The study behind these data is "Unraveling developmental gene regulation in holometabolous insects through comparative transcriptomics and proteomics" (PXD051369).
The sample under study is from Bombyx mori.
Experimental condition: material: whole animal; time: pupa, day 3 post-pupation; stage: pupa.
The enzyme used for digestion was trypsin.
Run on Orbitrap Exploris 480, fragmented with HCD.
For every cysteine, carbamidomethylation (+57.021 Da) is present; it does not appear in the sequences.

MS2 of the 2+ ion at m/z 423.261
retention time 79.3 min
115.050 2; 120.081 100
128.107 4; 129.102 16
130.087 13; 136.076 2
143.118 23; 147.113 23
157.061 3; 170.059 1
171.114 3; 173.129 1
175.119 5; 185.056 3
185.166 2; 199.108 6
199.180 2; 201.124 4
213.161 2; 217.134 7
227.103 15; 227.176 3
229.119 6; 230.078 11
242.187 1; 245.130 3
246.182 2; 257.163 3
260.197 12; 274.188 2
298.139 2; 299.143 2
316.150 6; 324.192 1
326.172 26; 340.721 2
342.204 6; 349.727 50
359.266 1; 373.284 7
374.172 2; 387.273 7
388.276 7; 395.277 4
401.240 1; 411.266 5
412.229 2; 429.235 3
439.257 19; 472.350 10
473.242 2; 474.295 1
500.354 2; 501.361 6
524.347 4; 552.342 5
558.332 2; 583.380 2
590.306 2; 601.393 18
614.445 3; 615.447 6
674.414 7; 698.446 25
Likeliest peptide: FPEVILK
Chance of being right: 99%
Modified residues: none | Formula: C42H68N8O10 | Explained intensity: 74% | Protein match: Probable arginine--tRNA ligase, cytoplasmic (101737924, A0A8R1WK71) | Organism: Bombyx mori | Residues the ladder does not order: none
Fragment ions:
y1	147.11
y2	260.20
y3	373.28
y4	472.35
y5	601.39
y6	698.45
y6^2	349.73
b2	245.13
b3	374.17
b4	473.24
y1-18	129.10
y1-17	130.09
y2-18	242.19
y5-18	583.38
y6-18^2	340.72
a2	217.13
internal-VI-28	185.17
internal-PE-28	199.11
internal-IL-28	199.18
internal-EV-28	201.12
internal-VI	213.16
internal-PE	227.10
internal-IL	227.18
internal-EV	229.12
internal-EVI-18	324.19
internal-PEV	326.17
internal-EVI	342.20
internal-PEVI	439.26
internal-PEVIL	552.34
imm(F)	120.08